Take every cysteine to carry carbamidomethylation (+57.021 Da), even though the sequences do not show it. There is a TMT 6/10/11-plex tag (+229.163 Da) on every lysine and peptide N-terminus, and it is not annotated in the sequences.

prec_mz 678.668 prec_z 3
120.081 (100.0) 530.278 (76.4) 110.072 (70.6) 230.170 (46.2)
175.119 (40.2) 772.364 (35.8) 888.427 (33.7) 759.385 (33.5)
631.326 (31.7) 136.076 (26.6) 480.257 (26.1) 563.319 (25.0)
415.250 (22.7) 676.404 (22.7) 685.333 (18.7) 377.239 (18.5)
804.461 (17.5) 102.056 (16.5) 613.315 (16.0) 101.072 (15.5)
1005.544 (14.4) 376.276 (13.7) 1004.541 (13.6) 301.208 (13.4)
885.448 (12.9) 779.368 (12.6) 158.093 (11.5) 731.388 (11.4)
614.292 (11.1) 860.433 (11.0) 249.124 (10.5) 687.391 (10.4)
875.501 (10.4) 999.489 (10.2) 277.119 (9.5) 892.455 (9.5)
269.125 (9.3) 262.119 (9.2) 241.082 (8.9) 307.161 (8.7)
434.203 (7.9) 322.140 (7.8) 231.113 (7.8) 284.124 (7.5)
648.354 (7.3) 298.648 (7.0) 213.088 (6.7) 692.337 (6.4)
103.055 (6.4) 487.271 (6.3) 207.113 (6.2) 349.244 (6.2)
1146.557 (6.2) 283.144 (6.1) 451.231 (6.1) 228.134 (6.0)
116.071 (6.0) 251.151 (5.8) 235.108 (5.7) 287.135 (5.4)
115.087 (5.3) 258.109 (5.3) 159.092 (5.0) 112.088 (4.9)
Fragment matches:
* 101.07 = immonium Q
* 102.06 = immonium E
* 112.09 = immonium R-NH3
* 120.08 = immonium F
* 136.08 = immonium Y
* 158.09 = y1-NH3
* 175.12 = y1
* 207.11 = int(AY-CO)
* 228.13 = int(NL)
* 230.17 = cleaved tag
* 235.11 = int(AY)
* 249.12 = int(EF-CO)
* 258.11 = int(QE)
* 262.12 = int(FN)
* 277.12 = int(EF)
* 287.14 = y2-NH3
* 298.65 = y4-H2O++
* 301.21 = b1
* 322.14 = int(SAY)
* 415.25 = b2
* 434.20 = y3-NH3
* 451.23 = y3
* 530.28 = b3
* 613.32 = b4-H2O
* 614.29 = y4
* 631.33 = b4
* 685.33 = y5
* 731.39 = a5
* 759.39 = b5
* 772.36 = y6
* 860.43 = a6
* 885.45 = y7
* 888.43 = b6
* 999.49 = y8
* 1146.56 = y9
Best match: ANDTQEFNLSAYFER (prob. 99%)
Mods: only the fixed ones
Bonds covered: 13 of 14
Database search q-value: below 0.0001
Protein match: Dual specificity protein phosphatase 3 (Dusp3, Q9D7X3)
Precursor neutral mass: 2032.982 Da

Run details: The sample was taken from Mus musculus. Sample details: material: skeletal muscle. Protease used: trypsin. For these measurements the instrument was Q Exactive HF.